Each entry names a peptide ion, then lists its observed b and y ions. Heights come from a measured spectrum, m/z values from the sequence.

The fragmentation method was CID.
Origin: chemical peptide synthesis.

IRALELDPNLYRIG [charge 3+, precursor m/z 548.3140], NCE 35
311.190 10 y5^2
345.224 30 y3
348.724 10 b6^2
406.237 90 b7^2
416.737 999 y7^2
454.314 30 b4
474.251 50 y8^2
508.288 230 y4
511.785 80 b9^2
530.793 50 y9^2
568.327 160 b10^2
583.356 30 b5
621.372 60 y5
649.859 40 b11^2
696.440 40 b6
727.909 140 b12^2
735.415 20 y6
784.451 20 b13^2
811.467 360 b7
832.468 60 y7
1022.563 20 b9

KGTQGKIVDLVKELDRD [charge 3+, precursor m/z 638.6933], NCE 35
287.171 23 b3
290.146 340 y2
300.677 45 b6^2
324.153 23 y5^2
357.219 68 b7^2
388.201 272 y6^2
405.173 91 y3
406.753 91 b8^2
415.230 45 b4
437.735 114 y7^2
464.267 159 b9^2
472.251 45 b5
494.277 659 y8^2
518.257 386 y4
520.809 272 b10^2
551.791 204 y9^2
570.343 318 b11^2
600.346 636 b6
601.325 409 y10^2
647.299 840 y5
657.867 136 y11^2
698.912 159 b13^2
713.430 182 b7
721.914 136 y12^2
750.425 182 y13^2
755.454 204 b14^2
775.394 999 y6
812.499 409 b8
814.454 159 y14^2
864.978 136 y15^2
874.463 272 y7
893.489 409 y16^2
927.526 431 b9
987.547 136 y8
1040.610 136 b10
1102.574 68 y9
1139.678 182 b11

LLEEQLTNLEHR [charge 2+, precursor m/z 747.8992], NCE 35
227.175 40 b2
312.178 310 y2
356.218 50 b3
441.220 300 y3
441.743 40 y7^2
485.261 90 b4
505.773 60 y8^2
554.305 280 y4
570.294 210 y9^2
613.319 210 b5
634.815 579 y10^2
660.843 20 b11^2
668.347 509 y5
691.357 220 y11^2
726.403 160 b6
769.395 999 y6
827.451 40 b7
882.479 629 y7
941.494 70 b8
1010.538 490 y8
1054.578 190 b9
1139.580 250 y9
1183.620 120 b10
1268.623 180 y10
1320.679 210 b11
1381.707 10 y11

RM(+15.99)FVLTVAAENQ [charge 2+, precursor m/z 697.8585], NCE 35
261.119 150 y2
390.162 90 y3
432.244 30 b7^2
451.212 30 b3
461.199 200 y4
467.763 160 b8^2
503.281 240 b9^2
532.236 440 y5
550.281 200 b4
567.802 270 b10^2
624.824 290 b11^2
631.305 170 y6
663.365 310 b5
732.352 190 y7
764.412 190 b6
845.436 150 y8
863.481 999 b7
934.518 609 b8
944.505 20 y9
1005.555 410 b9
1091.573 10 y10
1134.598 420 b10
1248.641 200 b11

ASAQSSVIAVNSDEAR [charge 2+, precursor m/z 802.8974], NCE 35
246.156 20 y2
358.172 30 b4
375.199 40 y3
445.204 30 b5
490.226 60 y4
532.236 30 b6
577.258 150 y5
580.799 20 y11^2
631.305 160 b7
688.344 50 y13^2
691.301 879 y6
723.863 50 y14^2
744.389 220 b8
790.369 460 y7
815.426 100 b9
861.406 919 y8
914.494 310 b10
974.490 999 y9
1028.537 70 b11
1073.559 200 y10
1115.569 50 b12
1160.591 130 y11
1230.596 40 b13
1247.623 140 y12
1359.639 30 b14
1430.676 30 b15

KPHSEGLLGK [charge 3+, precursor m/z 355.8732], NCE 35
147.113 143 y1
159.113 36 y3^2
204.134 143 y2
215.655 36 y4^2
225.627 143 b4^2
226.155 500 b2
244.166 71 y5^2
290.148 107 b5^2
308.687 36 y6^2
317.218 392 y3
318.659 107 b6^2
352.203 71 y7^2
363.214 71 b3
375.201 71 b7^2
420.732 785 y8^2
430.302 107 y4
431.743 107 b8^2
460.253 428 b9^2
469.259 999 y9^2
487.324 606 y5
616.366 36 y6
703.398 71 y7

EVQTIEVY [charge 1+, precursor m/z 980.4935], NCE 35
357.177 20 b3
458.225 40 b4
571.309 230 b5
624.324 20 y5
700.351 350 b6
752.383 40 y6
799.420 999 b7

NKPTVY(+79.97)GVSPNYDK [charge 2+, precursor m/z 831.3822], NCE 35
243.145 30 b2
262.140 20 y2
425.203 40 y3
441.246 20 b4
470.220 20 b8^2
513.736 20 b9^2
539.246 20 y4
540.314 50 b5
611.263 20 y10^2
619.284 40 b11^2
636.299 240 y5
661.787 10 y11^2
700.816 30 b12^2
710.313 669 y12^2
723.331 260 y6
758.329 50 b13^2
774.361 100 y13^2
783.344 100 b6
822.399 979 y7
879.421 140 y8
939.434 120 b8
1026.466 150 b9
1122.450 240 y9
1123.518 60 b10
1221.519 60 y10
1237.561 20 b11
1322.566 50 y11
1400.625 30 b12
1419.619 999 y12
1515.652 70 b13

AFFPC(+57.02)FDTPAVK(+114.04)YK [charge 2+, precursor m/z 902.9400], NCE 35
310.176 30 y2
366.181 10 b3
552.314 100 y3
623.265 10 b5
651.382 30 y4
671.827 20 y10^2
720.353 999 y11^2
722.420 10 y5
770.333 40 b6
793.887 300 y12^2
819.472 160 y6
867.421 10 y13^2
885.360 50 b7
920.520 100 y7
986.408 30 b8
1035.547 90 y8
1182.615 80 y9
1253.566 30 b11
1342.646 20 y10
1439.699 130 y11
1495.704 30 b12

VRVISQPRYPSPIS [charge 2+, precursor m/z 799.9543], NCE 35
256.177 74 b2
316.187 111 y3
355.245 62 b3
403.219 37 y4
410.222 37 y7^2
468.329 74 b4
468.791 321 b8^2
500.271 86 y5
522.777 25 y9^2
550.322 111 b9^2
555.361 74 b5
566.293 37 y10^2
598.849 37 b10^2
622.835 25 y11^2
642.365 234 b11^2
663.335 173 y6
672.370 25 y12^2
683.420 530 b6
690.891 715 b12^2
747.433 999 b13^2
750.420 74 y13^2
780.473 25 b7
819.436 37 y7
916.489 765 y8
936.574 111 b8
1044.547 99 y9
1099.637 37 b9
1131.579 358 y10
1244.663 210 y11
1343.732 456 y12
1380.775 12 b12